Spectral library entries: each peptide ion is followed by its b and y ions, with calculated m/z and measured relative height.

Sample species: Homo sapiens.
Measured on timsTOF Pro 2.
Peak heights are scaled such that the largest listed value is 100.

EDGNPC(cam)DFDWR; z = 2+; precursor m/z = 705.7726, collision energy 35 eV
1166.47 ... 29 (y9+)
995.40 ... 52 (y7+)
898.35 ... 51 (y6+)
738.32 ... 69 (y5+)
623.29 ... 100 (y4+)
476.23 ... 53 (y3+)
416.14 ... 61 (b4+)
361.20 ... 60 (y2+)

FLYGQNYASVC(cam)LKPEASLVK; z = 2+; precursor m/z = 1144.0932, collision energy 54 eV
1330.74 ... 49 (y12+)
1144.64 ... 30 (y10+)
1143.55 ... 37 (b10+)
957.45 ... 87 (b8+)
871.52 ... 87 (y8+)
743.43 ... 94 (y7+)
723.35 ... 21 (b6+)
261.16 ... 100 (b2+)

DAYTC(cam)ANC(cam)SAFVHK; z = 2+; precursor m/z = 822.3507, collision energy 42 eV
1294.57 ... 71 (y11+)
1261.46 ... 34 (b11+)
1193.52 ... 100 (y10+)
1033.49 ... 33 (y9+)
962.45 ... 38 (y8+)
848.41 ... 40 (y7+)
796.29 ... 50 (b7+)
688.38 ... 37 (y6+)
682.25 ... 41 (b6+)
611.21 ... 34 (b5+)
601.35 ... 37 (y5+)
530.31 ... 39 (y4+)
451.18 ... 75 (b4+)
383.24 ... 97 (y3+)
350.13 ... 64 (b3+)

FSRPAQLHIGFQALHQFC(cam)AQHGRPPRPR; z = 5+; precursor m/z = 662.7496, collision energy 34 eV
1130.57 ... 27 (y19++)
1107.61 ... 22 (b10+)
1050.58 ... 15 (b9+)
964.50 ... 43 (y16++)
937.50 ... 18 (b8+)
928.98 ... 27 (y15++)
872.44 ... 50 (y14++)
852.46 ... 22 (b15++)
835.50 ... 37 (y7+)
803.91 ... 79 (y13++)
800.44 ... 22 (b7+)
783.93 ... 27 (b14++)
739.88 ... 48 (y12++)
727.39 ... 65 (b13++)
691.87 ... 39 (b12++)
687.36 ... 67 (b6+)
666.35 ... 82 (y11++)
627.84 ... 22 (b11++)
622.38 ... 27 (y5+)
586.33 ... 71 (y10++)
559.30 ... 40 (b5+)
554.31 ... 37 (b10++)
550.81 ... 28 (y9++)
525.80 ... 60 (b9++)
488.26 ... 16 (b4+)
486.78 ... 32 (y8++)
469.25 ... 100 (b8++)
391.21 ... 47 (b3+)
389.74 ... 39 (y6++)

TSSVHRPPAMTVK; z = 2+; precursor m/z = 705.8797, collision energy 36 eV
1264.65 ... 40 (b12+)
1222.67 ... 34 (y11+)
1165.58 ... 31 (b11+)
1064.53 ... 70 (b10+)
1036.57 ... 23 (y9+)
933.49 ... 22 (b9+)
899.51 ... 35 (y8+)
862.45 ... 33 (b8+)
765.40 ... 57 (b7+)
743.41 ... 100 (y7+)
668.35 ... 76 (b6+)
646.36 ... 46 (y6+)
549.31 ... 63 (y5+)
512.25 ... 29 (b5+)
478.27 ... 75 (y4+)
347.23 ... 60 (y3+)

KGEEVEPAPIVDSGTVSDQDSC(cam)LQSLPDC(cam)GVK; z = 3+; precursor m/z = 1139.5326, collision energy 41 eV
1606.72 ... 17 (y14+)
1373.14 ... 34 (y26++)
1371.64 ... 7 (b26++)
1363.63 ... 59 (y12+)
1315.10 ... 40 (b25++)
1271.58 ... 24 (b24++)
1207.56 ... 44 (b23++)
1184.03 ... 30 (y22++)
1149.61 ... 17 (b11+)
1134.49 ... 25 (y21++)
1050.55 ... 20 (b10+)
1003.49 ... 31 (y9+)
904.89 ... 22 (y16++)
875.43 ... 22 (y8+)
848.43 ... 26 (b17++)
840.41 ... 24 (b8+)
788.40 ... 57 (y7+)
755.38 ... 42 (b15++)
676.34 ... 43 (b13++)
675.31 ... 100 (y6+)
672.32 ... 7 (b6+)
578.26 ... 5 (y5+)
543.28 ... 29 (b5+)
463.23 ... 31 (y4+)
303.20 ... 19 (y3+)

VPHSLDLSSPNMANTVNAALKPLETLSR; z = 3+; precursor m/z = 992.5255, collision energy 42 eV
1564.74 ... 50 (b15+)
1390.22 ... 76 (y26++)
1321.69 ... 80 (y25++)
1312.76 ... 39 (y12+)
1278.61 ... 34 (b12+)
1164.12 ... 100 (y22++)
1147.57 ... 30 (b11+)
1064.06 ... 86 (y20++)
1056.64 ... 33 (y9+)
1020.55 ... 84 (y19++)
943.56 ... 40 (y8+)
936.48 ... 60 (b9+)
924.95 ... 68 (b18++)
849.45 ... 52 (b8+)
832.41 ... 83 (b16++)
815.46 ... 5 (y7+)
762.41 ... 42 (b7+)
718.41 ... 63 (y6+)
706.42 ... 51 (y13++)
675.33 ... 89 (b13++)
656.88 ... 84 (y12++)
649.33 ... 34 (b6+)
599.86 ... 80 (y11++)
421.22 ... 44 (b4+)

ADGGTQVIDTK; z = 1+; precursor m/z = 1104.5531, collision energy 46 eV
958.45 ... 27 (b10+)
918.49 ... 74 (y9+)
857.40 ... 55 (b9+)
804.45 ... 34 (y7+)
742.37 ... 64 (b8+)
703.40 ... 100 (y6+)
629.29 ... 79 (b7+)
575.34 ... 50 (y5+)
476.27 ... 54 (y4+)

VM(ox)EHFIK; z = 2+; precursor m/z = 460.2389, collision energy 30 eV
820.40 ... 80 (y6+)
773.37 ... 64 (b6+)
673.37 ... 41 (y5+)
544.32 ... 100 (y4+)
513.21 ... 66 (b4+)
407.27 ... 55 (y3+)

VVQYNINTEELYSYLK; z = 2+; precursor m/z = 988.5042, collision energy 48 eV
1486.74 ... 32 (y12+)
1372.70 ... 29 (y11+)
1259.62 ... 74 (y10+)
1190.57 ... 29 (b10+)
1145.57 ... 29 (y9+)
1044.52 ... 95 (y8+)
915.48 ... 44 (y7+)
831.44 ... 63 (b7+)
786.44 ... 36 (y6+)
717.39 ... 43 (b6+)
673.36 ... 27 (y5+)
604.31 ... 24 (b5+)
510.29 ... 52 (y4+)
490.27 ... 39 (b4+)
327.20 ... 68 (b3+)
260.20 ... 100 (y2+)

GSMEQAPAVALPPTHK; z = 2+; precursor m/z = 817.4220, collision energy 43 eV
1229.70 ... 14 (y12+)
1101.64 ... 61 (y11+)
1030.60 ... 59 (y10+)
942.43 ... 43 (b10+)
871.40 ... 40 (b9+)
862.51 ... 26 (y8+)
763.45 ... 37 (y7+)
701.29 ... 6 (b7+)
692.41 ... 52 (y6+)
604.24 ... 63 (b6+)
579.32 ... 86 (y5+)
482.27 ... 100 (y4+)
405.14 ... 35 (b4+)

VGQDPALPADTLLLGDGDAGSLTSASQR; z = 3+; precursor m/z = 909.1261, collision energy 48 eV
1434.68 ... 29 (y15+)
1321.60 ... 21 (y14+)
1178.61 ... 19 (b12+)
1149.55 ... 24 (y12+)
1092.53 ... 50 (y11+)
1065.52 ... 16 (b11+)
977.50 ... 45 (y10+)
906.46 ... 34 (y9+)
849.45 ... 26 (b9+)
849.44 ... 23 (y8+)
762.41 ... 24 (y7+)
717.84 ... 39 (y15++)
681.36 ... 100 (b7+)
649.33 ... 53 (y6+)
568.27 ... 25 (b6+)
548.28 ... 40 (y5+)
461.25 ... 66 (y4+)
390.21 ... 54 (y3+)

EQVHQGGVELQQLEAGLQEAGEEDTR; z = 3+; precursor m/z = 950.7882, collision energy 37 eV
1404.62 ... 34 (y13+)
1333.65 ... 39 (b12+)
1275.58 ... 39 (y12+)
1205.59 ... 32 (b11+)
1204.54 ... 41 (y11+)
1166.06 ... 38 (b22++)
1147.52 ... 44 (y10+)
1077.53 ... 85 (b10+)
1073.03 ... 58 (b20++)
1037.51 ... 77 (b19++)
1034.44 ... 33 (y9+)
1008.48 ... 75 (y18++)
964.45 ... 78 (b9+)
908.96 ... 66 (b17++)
906.38 ... 75 (y8+)
852.42 ... 57 (b16++)
835.41 ... 23 (b8+)
823.91 ... 50 (b15++)
823.39 ... 59 (y15++)
788.39 ... 69 (b14++)
777.34 ... 62 (y7+)
736.34 ... 46 (b7+)
723.87 ... 100 (b13++)
706.30 ... 67 (y6+)
702.82 ... 67 (y13++)
679.32 ... 67 (b6+)
667.33 ... 100 (b12++)
649.28 ... 53 (y5+)
638.29 ... 59 (y12++)
603.30 ... 28 (b11++)
602.78 ... 67 (y11++)
574.26 ... 53 (y10++)
539.27 ... 83 (b10++)
520.24 ... 35 (y4+)
517.72 ... 68 (y9++)
391.19 ... 63 (y3+)
357.18 ... 50 (b3+)